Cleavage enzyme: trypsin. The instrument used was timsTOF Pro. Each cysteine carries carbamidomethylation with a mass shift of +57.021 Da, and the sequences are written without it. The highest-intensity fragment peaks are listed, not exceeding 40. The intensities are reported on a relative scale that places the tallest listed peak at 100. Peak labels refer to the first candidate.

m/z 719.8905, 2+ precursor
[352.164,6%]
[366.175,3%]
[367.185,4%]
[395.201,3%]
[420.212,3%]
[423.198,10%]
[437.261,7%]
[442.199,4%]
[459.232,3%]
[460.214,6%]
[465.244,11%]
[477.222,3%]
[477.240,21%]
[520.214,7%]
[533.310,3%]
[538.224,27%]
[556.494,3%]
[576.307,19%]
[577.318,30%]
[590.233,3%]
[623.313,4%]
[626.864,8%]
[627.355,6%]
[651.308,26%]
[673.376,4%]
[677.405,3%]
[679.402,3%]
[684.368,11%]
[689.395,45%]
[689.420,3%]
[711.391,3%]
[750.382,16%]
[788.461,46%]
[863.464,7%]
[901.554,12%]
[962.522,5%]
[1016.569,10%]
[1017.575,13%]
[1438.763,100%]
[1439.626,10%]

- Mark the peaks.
  420.212 y4
477.240 y5
576.307 y6
689.395 y7
788.461 y8
901.554 y9
1016.569 y10
577.318 y11^2+
626.864 y12^2+
684.368 y13^2+
423.198 b4
538.224 b5
651.308 b6
750.382 b7
863.464 b8
962.522 b9
459.232 y5-H2O
460.214 y5-NH3
520.214 b5-H2O
395.201 a4
623.313 a6
1438.763 precursor
366.175 int HDI
465.244 int VHDI

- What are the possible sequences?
  ADVHDIVLVGGSTR - confident

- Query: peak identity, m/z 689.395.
  m/z: 689.395 | Ion: y7 | Description: the last 7 residues (LVGGSTR), charge 1+